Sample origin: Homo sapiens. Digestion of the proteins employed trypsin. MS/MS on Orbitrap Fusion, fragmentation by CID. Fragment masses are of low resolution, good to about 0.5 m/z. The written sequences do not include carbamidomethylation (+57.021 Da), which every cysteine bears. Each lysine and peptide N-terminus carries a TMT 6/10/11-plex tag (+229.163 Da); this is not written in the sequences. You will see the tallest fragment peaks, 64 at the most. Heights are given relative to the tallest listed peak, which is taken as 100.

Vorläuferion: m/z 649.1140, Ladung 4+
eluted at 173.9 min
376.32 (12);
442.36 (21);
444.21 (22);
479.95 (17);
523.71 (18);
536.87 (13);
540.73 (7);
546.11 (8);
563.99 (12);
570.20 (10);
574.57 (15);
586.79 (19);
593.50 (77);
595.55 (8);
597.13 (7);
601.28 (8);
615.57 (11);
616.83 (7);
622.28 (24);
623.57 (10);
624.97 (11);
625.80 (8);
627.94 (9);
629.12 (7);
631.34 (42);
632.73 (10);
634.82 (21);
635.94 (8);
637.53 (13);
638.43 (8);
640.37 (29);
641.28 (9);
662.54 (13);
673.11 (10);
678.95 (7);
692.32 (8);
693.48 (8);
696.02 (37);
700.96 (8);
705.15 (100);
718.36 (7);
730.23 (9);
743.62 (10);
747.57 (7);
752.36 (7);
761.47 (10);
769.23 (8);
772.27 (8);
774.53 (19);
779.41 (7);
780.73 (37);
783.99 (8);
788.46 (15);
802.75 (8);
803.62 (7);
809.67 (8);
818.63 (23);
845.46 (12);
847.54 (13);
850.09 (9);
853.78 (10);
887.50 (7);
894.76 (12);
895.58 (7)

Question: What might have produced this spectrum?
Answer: LNLAFVANLFNTYPCLHK
Confidence in the match: very strong, 99%

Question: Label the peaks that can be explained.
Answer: 376.32 = y1+, 631.34 = y8++, 705.15 = y9++, 761.47 = y10++, 818.63 = y11++, 788.46 = b5+, 887.50 = b6+, 593.50 = b9++, 774.53 = b12++, 696.02 = y9-H2O++

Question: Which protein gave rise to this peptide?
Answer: Plastin-1 (PLS1, Q14651), residues 363 to 380.